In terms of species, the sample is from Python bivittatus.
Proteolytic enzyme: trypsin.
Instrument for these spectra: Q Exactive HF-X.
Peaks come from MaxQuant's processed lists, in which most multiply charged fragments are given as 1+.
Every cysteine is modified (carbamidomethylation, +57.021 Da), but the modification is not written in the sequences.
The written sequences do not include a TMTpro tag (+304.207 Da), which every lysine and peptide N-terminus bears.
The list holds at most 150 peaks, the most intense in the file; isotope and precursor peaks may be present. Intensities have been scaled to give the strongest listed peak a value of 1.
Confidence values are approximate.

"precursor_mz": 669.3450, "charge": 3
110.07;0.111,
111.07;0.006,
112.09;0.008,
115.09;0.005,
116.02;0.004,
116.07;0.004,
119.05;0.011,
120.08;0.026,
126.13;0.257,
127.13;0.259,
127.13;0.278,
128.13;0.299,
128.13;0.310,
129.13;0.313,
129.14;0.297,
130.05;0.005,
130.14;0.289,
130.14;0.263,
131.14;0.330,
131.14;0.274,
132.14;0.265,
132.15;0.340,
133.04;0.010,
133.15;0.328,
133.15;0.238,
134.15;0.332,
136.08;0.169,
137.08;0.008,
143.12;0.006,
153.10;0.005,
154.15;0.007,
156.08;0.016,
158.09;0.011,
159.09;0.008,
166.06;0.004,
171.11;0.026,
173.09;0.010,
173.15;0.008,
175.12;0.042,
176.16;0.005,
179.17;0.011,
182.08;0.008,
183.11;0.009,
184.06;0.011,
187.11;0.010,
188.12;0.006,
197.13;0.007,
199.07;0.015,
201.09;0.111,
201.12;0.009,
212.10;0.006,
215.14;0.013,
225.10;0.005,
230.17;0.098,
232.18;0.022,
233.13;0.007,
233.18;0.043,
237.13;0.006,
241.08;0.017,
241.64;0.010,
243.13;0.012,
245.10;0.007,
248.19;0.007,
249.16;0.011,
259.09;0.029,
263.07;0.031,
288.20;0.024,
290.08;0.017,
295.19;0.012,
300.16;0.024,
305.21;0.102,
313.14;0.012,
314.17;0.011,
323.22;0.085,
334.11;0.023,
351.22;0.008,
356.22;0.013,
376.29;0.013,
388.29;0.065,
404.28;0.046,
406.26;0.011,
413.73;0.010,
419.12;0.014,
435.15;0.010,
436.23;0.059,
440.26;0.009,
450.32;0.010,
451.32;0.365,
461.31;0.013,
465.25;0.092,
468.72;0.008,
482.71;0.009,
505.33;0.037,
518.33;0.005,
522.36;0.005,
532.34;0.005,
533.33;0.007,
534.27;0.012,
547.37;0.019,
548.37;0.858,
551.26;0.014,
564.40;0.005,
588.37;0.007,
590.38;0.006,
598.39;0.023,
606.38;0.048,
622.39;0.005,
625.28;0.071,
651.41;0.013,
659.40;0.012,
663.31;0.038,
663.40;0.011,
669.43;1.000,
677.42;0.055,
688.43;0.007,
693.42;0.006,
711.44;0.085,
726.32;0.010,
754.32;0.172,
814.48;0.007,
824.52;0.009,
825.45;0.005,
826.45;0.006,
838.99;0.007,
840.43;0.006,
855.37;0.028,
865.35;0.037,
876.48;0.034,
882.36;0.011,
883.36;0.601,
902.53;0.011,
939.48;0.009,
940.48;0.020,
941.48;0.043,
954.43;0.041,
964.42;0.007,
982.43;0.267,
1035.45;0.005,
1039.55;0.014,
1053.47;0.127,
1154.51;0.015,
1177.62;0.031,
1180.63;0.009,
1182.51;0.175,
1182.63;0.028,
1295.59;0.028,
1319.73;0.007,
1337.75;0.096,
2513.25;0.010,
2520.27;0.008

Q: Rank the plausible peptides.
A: CCEEVAELYPK (0.99)

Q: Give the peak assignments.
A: 451.32 -> y1, 548.37 -> y2, 711.44 -> y3, 356.22 -> y3^2, 824.52 -> y4, 465.25 -> b1, 625.28 -> b2, 754.32 -> b3, 883.36 -> b4, 982.43 -> b5, 1053.47 -> b6, 1182.51 -> b7, 1295.59 -> b8, 693.42 -> y3-18, 865.35 -> b4-18, 964.42 -> b5-18, 1035.45 -> b6-18, 726.32 -> a3, 855.37 -> a4, 954.43 -> a5, 1154.51 -> a7, 143.12 -> int(VA-28), 171.11 -> int(VA), 173.09 -> int(AE-28), 201.09 -> int(AE), 215.14 -> int(EL-28), 241.08 -> int(EE-18), 243.13 -> int(EL), 259.09 -> int(EE), 290.08 -> int(CE), 300.16 -> int(EVA), 314.17 -> int(AEL), 419.12 -> int(CEE), 133.04 -> imm C(cam), 136.08 -> imm Y, 305.21 -> intact tag, 126.13 -> reporter, 127.13 -> reporter, 127.13 -> reporter, 128.13 -> reporter, 128.13 -> reporter, 129.13 -> reporter, 129.14 -> reporter, 130.14 -> reporter, 130.14 -> reporter, 131.14 -> reporter, 131.14 -> reporter, 132.14 -> reporter, 132.15 -> reporter, 133.15 -> reporter, 133.15 -> reporter, 134.15 -> reporter, 137.08 -> imm Y 13C

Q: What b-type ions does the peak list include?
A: b1, b2, b3, b4, b5, b6, b7 and b8.

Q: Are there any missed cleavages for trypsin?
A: None present.

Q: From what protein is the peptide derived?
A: Isocitrate dehydrogenase [NAD] subunit beta, mitochondrial (LOC103060348, A0A9F3W1A5), residues 230 to 240.

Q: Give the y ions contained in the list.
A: y1, y2, y3 and y4.